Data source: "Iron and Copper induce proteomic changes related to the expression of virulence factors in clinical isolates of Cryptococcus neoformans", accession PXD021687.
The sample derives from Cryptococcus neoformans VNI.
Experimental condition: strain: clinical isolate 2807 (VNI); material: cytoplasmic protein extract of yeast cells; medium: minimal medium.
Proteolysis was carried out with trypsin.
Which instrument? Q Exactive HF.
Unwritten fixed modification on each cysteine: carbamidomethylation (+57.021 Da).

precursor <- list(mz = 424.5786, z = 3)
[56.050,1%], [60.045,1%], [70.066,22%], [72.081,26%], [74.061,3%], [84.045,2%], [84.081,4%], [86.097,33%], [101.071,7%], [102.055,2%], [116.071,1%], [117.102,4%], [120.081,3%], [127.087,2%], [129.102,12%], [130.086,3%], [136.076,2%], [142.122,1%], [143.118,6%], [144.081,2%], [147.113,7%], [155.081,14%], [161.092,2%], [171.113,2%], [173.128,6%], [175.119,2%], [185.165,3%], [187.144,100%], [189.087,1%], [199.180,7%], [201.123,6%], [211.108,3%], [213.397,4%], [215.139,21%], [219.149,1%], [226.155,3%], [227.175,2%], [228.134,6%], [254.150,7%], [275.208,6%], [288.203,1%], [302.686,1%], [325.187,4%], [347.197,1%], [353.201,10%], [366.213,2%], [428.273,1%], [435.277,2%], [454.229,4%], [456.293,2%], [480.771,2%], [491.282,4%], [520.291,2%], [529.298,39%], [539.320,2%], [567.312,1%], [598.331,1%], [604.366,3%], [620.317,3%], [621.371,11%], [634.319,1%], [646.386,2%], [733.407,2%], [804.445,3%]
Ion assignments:
147.113,y1
74.061,y1 2+
275.208,y2
491.282,y4
604.366,y5
302.686,y5 2+
733.407,y6
804.445,y7
480.771,y9 2+
529.298,y10 2+
353.201,y10 3+
215.139,b2
539.320,b6
129.102,y1-H2O
130.086,y1-NH3
520.291,y10-H2O 2+
187.144,a2
127.087,int. PG-CO
143.118,int. VA-CO
155.081,int. PG
171.113,int. VA
173.128,int. LS-CO
201.123,int. LS
228.134,int. GVA
254.150,int. PGV
325.187,int. PGVA
454.229,int. PGVAE
567.312,int. PGVAEL
60.045,immonium S
70.066,immonium P
72.081,immonium V
84.045,immonium E-H2O
84.081,immonium K-NH3
86.097,immonium L/I
102.055,immonium E
Putative IDs:
  TLPGVAELSEKK [0.99]
PTMs: none; Elemental formula: C56H98N14O19; Share of listed intensity explained: 83%; Cleavages seen: 8 of 11; Protein match: Phosphoglycerate kinase (CNAG_03358, J9VQN8); Residues: 406-417; Species: Cryptococcus neoformans; Order not fixed by the main ion series: T1-L2, G4-V5, S9-E10